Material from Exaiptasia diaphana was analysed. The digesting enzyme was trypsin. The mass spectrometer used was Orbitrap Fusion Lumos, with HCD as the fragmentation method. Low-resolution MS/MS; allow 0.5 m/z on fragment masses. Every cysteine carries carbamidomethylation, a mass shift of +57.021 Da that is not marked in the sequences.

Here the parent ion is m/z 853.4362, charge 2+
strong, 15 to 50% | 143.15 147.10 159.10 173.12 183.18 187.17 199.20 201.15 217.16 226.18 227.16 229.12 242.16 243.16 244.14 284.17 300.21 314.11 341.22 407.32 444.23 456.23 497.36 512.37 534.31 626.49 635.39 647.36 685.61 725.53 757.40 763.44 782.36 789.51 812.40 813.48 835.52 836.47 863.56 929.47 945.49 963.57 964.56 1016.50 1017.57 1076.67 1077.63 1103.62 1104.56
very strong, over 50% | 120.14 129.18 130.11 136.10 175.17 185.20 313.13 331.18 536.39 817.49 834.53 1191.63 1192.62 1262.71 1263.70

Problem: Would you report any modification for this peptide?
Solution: No, none.

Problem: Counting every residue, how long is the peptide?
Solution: The peptide is 15 residues long.

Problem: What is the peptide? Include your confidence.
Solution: {"DSQIADLEAQVEFLK": "firm"}

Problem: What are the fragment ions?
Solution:
immonium F: 120.14
y1-H2O: 129.18
y1: 147.10
a2: 175.17
b3-H2O: 313.13
b3: 331.18
y3: 407.32
b4: 444.23
y4: 536.39
y5: 635.39
y6: 763.44
y7: 834.53
y7 M+1: 835.52
y8: 963.57
y8 M+1: 964.56
y9: 1076.67
y9 M+1: 1077.63
y10: 1191.63
y10 M+1: 1192.62
y11: 1262.71
y11 M+1: 1263.70